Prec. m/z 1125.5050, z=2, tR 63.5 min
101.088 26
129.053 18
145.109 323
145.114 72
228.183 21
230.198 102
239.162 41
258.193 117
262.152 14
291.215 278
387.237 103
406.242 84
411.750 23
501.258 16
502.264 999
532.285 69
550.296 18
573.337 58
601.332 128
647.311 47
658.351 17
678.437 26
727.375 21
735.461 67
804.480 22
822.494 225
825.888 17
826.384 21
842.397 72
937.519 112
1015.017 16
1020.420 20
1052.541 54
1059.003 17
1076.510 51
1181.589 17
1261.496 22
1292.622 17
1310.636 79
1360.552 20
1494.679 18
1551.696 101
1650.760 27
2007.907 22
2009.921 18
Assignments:
291.215: y1 +K[+144.1021]
406.242: y2 +D
678.437: y3 +K[+144.1021]
735.461: y4 +G
822.494: y5 +S
937.519: y6 +D
1052.541: y7 +D
1181.589: y8 +E
1310.636: y9 +E
258.193: b1 +[+144.1021]-I
387.237: b2 +E
502.264: b3 +D
601.332: b4 +V
658.351: b5 +G
804.480: y5-H2O
1292.622: y9-H2O
647.311: y9-NH3^2+
1494.679: y11-H3PO4
1551.696: y12-H3PO4
1650.760: y13-H3PO4
825.888: y13-H3PO4^2+
727.375: b6-H3PO4
842.397: b7-H3PO4
230.198: a1
573.337: a4
1076.510: prec-H3PO4^2+
532.285: int(DSGK[+144.1021])
145.109: intact tag
826.384: y13-H3PO4^2+ iso1
Matches:
#1 [+144.1021]-IEDVGS[+79.9663]DEEDDSGK[+144.1021]DK[+144.1021] [0.99]
Modified residues: an iTRAQ 4-plex tag on the N-terminus, phosphorylation on S6, an iTRAQ 4-plex tag on K14 and an iTRAQ 4-plex tag on K16
Calculated mass: 2248.9950 Da
Bond coverage: 14 of 15
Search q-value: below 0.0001
From protein: Heat shock protein HSP 90-beta (Hsp90ab1, P11499)
Taxon: Mus musculus

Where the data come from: The sample was sourced from Mus musculus. Sample conditions: material: primary astrocytes; extract: singly phosphorylated peptides; fraction: 2. Peptides were produced with trypsin as the protease. Instrument | Q Exactive.